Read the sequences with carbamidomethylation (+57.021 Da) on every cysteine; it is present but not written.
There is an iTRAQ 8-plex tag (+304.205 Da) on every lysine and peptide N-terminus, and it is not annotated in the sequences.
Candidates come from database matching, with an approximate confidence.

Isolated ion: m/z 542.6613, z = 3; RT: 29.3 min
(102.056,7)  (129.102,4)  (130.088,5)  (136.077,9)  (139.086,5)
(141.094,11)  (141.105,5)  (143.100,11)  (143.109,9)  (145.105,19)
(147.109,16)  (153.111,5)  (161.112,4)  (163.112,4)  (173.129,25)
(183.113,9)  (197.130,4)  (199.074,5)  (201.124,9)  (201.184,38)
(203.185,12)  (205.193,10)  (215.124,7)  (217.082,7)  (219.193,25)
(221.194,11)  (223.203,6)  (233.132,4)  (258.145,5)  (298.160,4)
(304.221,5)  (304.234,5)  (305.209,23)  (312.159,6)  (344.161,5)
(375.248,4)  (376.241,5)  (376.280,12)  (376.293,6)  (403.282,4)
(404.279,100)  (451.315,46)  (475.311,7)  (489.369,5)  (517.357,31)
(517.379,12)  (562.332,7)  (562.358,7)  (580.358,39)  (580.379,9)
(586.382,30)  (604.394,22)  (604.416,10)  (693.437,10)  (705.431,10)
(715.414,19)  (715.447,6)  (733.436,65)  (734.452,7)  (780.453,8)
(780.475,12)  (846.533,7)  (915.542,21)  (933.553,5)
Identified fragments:
y(1)+ +K: 451.315
y(2)+ +E: 580.358
y(3)+ +L: 693.437
y(4)+ +S: 780.475
b(1)+ +V: 404.279
b(2)+ +L: 517.357
b(3)+ +S: 604.394
b(4)+ +E: 733.436
b(6)+ +IS: 933.553
b(3)-H2O+: 586.382
b(4)-H2O+: 715.414
b(6)-H2O+: 915.542
a(1)+: 376.280
a(2)+: 489.369
internal LS-CO: 173.129
internal LS-H2O: 183.113
internal LS: 201.124
internal SE: 217.082
imm(E): 102.056
cleaved tag: 305.209
Candidate peptides:
1. VLSEISLEK | 99%
Calculated monoisotopic mass: 1624.9861 Da; Precursor mass error: -14.8 ppm; Matched intensity: 57%; Cleavages seen: 8 of 8; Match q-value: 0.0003; Protein match: Uncharacterized protein (Ahy_A06g027028, A0A445CME0); Organism: Arachis hypogaea

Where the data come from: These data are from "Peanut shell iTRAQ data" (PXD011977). The sample was taken from Arachis hypogaea. Experimental condition: run type: fraction series; material: shell; extract: high-pH reversed-phase peptide fraction; itraq channels: mixed treatment conditions. Protease for the digest: trypsin. Acquisition was done on TripleTOF 5600.